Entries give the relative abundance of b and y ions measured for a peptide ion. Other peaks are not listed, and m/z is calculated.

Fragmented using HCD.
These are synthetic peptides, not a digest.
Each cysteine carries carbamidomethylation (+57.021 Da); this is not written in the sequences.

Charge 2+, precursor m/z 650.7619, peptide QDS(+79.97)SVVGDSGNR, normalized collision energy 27
#1 175.12  4% <y1+>
#2 244.09  7% <b2+>
#3 346.18  5% <y3+>
#4 411.09  4% <b3+>
#5 433.22  28% <y4+>
#6 548.24  10% <y5+>
#7 597.19  8% <b5+>
#8 605.26  100% <y6+>
#9 696.26  3% <b6+>
#10 704.33  93% <y7+>
#11 803.40  13% <y8+>
#12 890.43  10% <y9+>
#13 1057.43  7% <y10+>
#14 1172.46  4% <y11+>

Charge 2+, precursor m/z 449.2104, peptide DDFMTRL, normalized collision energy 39
#1 132.10  29% <y1+>
#2 231.06  32% <b2+>
#3 288.20  12% <y2+>
#4 389.25  72% <y3+>
#5 520.29  100% <y4+>
#6 667.36  47% <y5+>
#7 782.39  4% <y6+>

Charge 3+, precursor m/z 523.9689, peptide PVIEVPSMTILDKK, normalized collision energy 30
#1 147.11  21% <y1+>
#2 197.13  57% <b2+>
#3 275.21  45% <y2+>
#4 310.21  14% <b3+>
#5 359.23  7% <y6++>
#6 390.23  18% <y3+>
#7 439.26  55% <b4+>
#8 503.32  42% <y4+>
#9 516.79  100% <y9++>
#10 538.32  77% <b5+>
#11 566.33  19% <y10++>
#12 687.39  26% <y12++>
#13 717.45  77% <y6+>
#14 722.41  30% <b7+>
#15 736.92  10% <y13++>
#16 848.49  22% <y7+>
#17 853.45  12% <b8+>
#18 935.52  36% <y8+>
#19 954.50  10% <b9+>
#20 1032.58  69% <y9+>

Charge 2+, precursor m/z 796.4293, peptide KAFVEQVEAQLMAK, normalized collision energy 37
#1 147.11  74% <y1+>
#2 200.14  53% <b2+>
#3 218.15  100% <y2+>
#4 347.21  40% <b3+>
#5 349.19  70% <y3+>
#6 401.73  7% <b7++>
#7 446.28  37% <b4+>
#8 462.27  53% <y4+>
#9 466.25  16% <b8++>
#10 501.77  7% <b9++>
#11 565.80  5% <b10++>
#12 575.32  30% <b5+>
#13 590.33  23% <y5+>
#14 661.37  51% <y6+>
#15 703.38  33% <b6+>
#16 732.38  7% <y13++>
#17 790.41  49% <y7+>
#18 802.45  44% <b7+>
#19 889.48  35% <y8+>
#20 931.49  47% <b8+>
#21 1002.53  42% <b9+>
#22 1017.54  14% <y9+>
#23 1130.58  49% <b10+>
#24 1146.58  35% <y10+>
#25 1243.67  14% <b11+>
#26 1245.65  16% <y11+>
#27 1392.72  9% <y12+>
#28 1463.76  7% <y13+>

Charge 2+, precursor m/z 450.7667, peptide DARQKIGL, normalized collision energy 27
#1 132.10  5% <y1+>
#2 187.07  2% <b2+>
#3 189.12  28% <y2+>
#4 300.17  7% <b5++>
#5 302.21  8% <y3+>
#6 343.17  3% <b3+>
#7 356.71  59% <b6++>
#8 357.73  3% <y6++>
#9 385.22  23% <b7++>
#10 393.25  100% <y7++>
#11 430.30  2% <y4+>
#12 471.23  4% <b4+>
#13 558.36  2% <y5+>
#14 599.33  27% <b5+>
#15 712.41  13% <b6+>
#16 769.43  2% <b7+>

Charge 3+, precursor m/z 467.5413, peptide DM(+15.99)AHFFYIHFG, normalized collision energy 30
#1 223.11  50% <y2+>
#2 236.09  5% <b4++>
#3 263.07  10% <b2+>
#4 318.66  11% <y5++>
#5 360.17  100% <y3+>
#6 392.19  6% <y6++>
#7 471.17  30% <b4+>
#8 473.25  57% <y4+>
#9 534.26  15% <y8++>
#10 569.78  20% <y9++>
#11 618.23  11% <b5+>
#12 636.31  70% <y5+>
#13 765.30  12% <b6+>
#14 783.38  20% <y6+>
#15 928.37  12% <b7+>
#16 930.45  16% <y7+>
#17 1041.45  6% <b8+>

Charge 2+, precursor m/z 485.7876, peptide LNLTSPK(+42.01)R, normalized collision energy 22
#1 175.12  4% <y1+>
#2 228.13  94% <b2+>
#3 341.22  29% <b3+>
#4 372.22  8% <y6++>
#5 429.25  7% <y7++>
#6 442.27  41% <b4+>
#7 529.31  75% <y4+>
#8 630.36  100% <y5+>
#9 743.44  77% <y6+>
#10 857.48  14% <y7+>

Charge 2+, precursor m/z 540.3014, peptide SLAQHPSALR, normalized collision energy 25
#1 175.12  9% <y1+>
#2 201.12  20% <b2+>
#3 272.16  10% <b3+>
#4 288.20  1% <y2+>
#5 340.70  16% <y6++>
#6 359.24  1% <y3+>
#7 400.22  8% <b4+>
#8 404.72  10% <y7++>
#9 440.24  57% <y8++>
#10 446.27  3% <y4+>
#11 496.79  7% <y9++>
#12 537.28  40% <b5+>
#13 543.32  100% <y5+>
#14 680.38  45% <y6+>
#15 721.36  2% <b7+>
#16 792.40  2% <b8+>
#17 808.44  12% <y7+>
#18 879.48  16% <y8+>
#19 905.48  4% <b9+>

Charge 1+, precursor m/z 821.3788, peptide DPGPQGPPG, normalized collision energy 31
#1 173.09  17% <y2+>
#2 270.11  16% <b3+>
#3 270.14  100% <y3+>
#4 327.17  29% <y4+>
#5 495.22  44% <b5+>
#6 552.24  79% <b6+>
#7 609.30  39% <y7+>
#8 649.29  25% <b7+>
#9 706.35  18% <y8+>

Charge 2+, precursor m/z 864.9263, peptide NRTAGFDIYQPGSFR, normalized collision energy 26
#1 175.12  16% <y1+>
#2 271.15  10% <b2+>
#3 563.29  25% <y5+>
#4 691.35  6% <y6+>
#5 762.35  100% <b7+>
#6 807.90  2% <y14++>
#7 854.42  13% <y7+>
#8 875.44  7% <b8+>
#9 967.50  95% <y8+>
#10 1038.50  2% <b9+>
#11 1082.53  10% <y9+>
#12 1166.56  23% <b10+>
#13 1286.62  7% <y11+>
#14 1357.65  3% <y12+>
#15 1458.70  8% <y13+>

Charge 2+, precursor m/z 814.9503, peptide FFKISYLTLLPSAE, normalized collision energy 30
#1 148.06  6% <y1+>
#2 219.10  11% <y2+>
#3 295.14  1% <b2+>
#4 306.13  8% <y3+>
#5 403.18  100% <y4+>
#6 423.24  2% <b3+>
#7 500.78  1% <b8++>
#8 516.27  11% <y5+>
#9 536.32  6% <b4+>
#10 557.32  1% <b9++>
#11 623.36  2% <b5+>
#12 629.35  1% <y6+>
#13 662.39  2% <b11++>
#14 786.42  3% <b6+>
#15 899.50  5% <b7+>
#16 1000.55  5% <b8+>
#17 1113.63  11% <b9+>
#18 1226.72  11% <b10+>

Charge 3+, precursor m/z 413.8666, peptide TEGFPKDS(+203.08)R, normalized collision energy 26
#1 175.12  4% <y1+>
#2 231.10  87% <b2+>
#3 288.12  84% <b3+>
#4 435.19  21% <b4+>
#5 775.36  100% <b7+>

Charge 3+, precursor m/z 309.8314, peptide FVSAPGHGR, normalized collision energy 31
#1 175.12  15% <y1+>
#2 185.10  19% <y3++>
#3 213.61  9% <y4++>
#4 232.14  13% <y2+>
#5 247.14  3% <b2+>
#6 262.14  100% <y5++>
#7 297.66  5% <y6++>
#8 341.17  2% <y7++>
#9 369.20  18% <y3+>
#10 426.22  61% <y4+>
#11 523.27  64% <y5+>
#12 594.31  6% <y6+>
#13 681.34  10% <y7+>

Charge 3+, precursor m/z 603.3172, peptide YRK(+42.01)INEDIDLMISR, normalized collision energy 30
#1 175.12  7% <y1+>
#2 262.15  11% <y2+>
#3 310.18  2% <y5++>
#4 320.17  3% <b2+>
#5 359.21  6% <b5++>
#6 375.24  34% <y3+>
#7 423.73  10% <b6++>
#8 424.24  2% <y7++>
#9 481.24  34% <b7++>
#10 490.28  7% <b3+>
#11 506.28  61% <y4+>
#12 537.78  4% <b8++>
#13 595.30  14% <b9++>
#14 603.36  46% <b4+>
#15 619.36  49% <y5+>
#16 717.40  17% <b5+>
#17 734.39  100% <y6+>
#18 846.45  11% <b6+>
#19 847.47  23% <y7+>
#20 961.47  60% <b7+>
#21 962.50  29% <y8+>
#22 1074.56  5% <b8+>
#23 1091.54  3% <y9+>
#24 1189.58  21% <b9+>
#25 1205.58  2% <y10+>
#26 1302.67  3% <b10+>